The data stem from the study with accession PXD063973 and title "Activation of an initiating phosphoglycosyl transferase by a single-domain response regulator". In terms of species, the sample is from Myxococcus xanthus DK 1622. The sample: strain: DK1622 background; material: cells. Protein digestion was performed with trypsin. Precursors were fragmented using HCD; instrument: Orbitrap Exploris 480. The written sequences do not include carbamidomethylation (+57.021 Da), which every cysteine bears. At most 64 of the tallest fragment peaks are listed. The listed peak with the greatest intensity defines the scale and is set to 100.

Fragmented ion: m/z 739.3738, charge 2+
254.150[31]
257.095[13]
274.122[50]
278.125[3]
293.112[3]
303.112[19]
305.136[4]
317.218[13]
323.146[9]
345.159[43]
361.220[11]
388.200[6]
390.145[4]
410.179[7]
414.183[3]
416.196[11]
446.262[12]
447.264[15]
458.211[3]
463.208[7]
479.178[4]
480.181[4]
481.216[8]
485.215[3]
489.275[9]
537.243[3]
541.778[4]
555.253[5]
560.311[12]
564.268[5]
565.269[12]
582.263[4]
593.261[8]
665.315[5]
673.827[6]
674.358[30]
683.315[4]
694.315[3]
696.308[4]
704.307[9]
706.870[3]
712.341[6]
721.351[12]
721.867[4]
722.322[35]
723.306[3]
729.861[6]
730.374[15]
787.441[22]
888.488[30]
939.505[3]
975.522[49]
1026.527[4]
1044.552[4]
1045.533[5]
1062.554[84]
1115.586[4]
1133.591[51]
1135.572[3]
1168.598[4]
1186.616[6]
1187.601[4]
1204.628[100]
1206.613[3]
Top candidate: LCAASSTLNAQSVR [almost certain]
Chemical formula: C59H104N20O22S
Calculated monoisotopic mass: 1476.7355 Da
Error: -1.6 ppm
Intensity explained: 67%
Backbone bonds with an ion: 10 of 13
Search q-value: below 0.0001
Fragment annotation:
- 1204.628: y12
- 1062.554: y10
- 1133.591: y11
- 274.122: b2
- 975.522: y9
- 345.159: b3
- 888.488: y8
- 674.358: y6
- 787.441: y7
- 303.112: int. CAA
- 730.374: precursor-H2O^2
- 560.311: y5
- 361.220: y3
- 416.196: b4
- 489.275: y4
- 673.827: y13-H2O^2
- 388.200: a4
- 1186.616: y12-H2O
- 1045.533: y10-NH3
- 390.145: int. CAAS
- 1044.552: y10-H2O
- 1187.601: y12-NH3
- 1115.586: y11-H2O
- 485.215: b5-H2O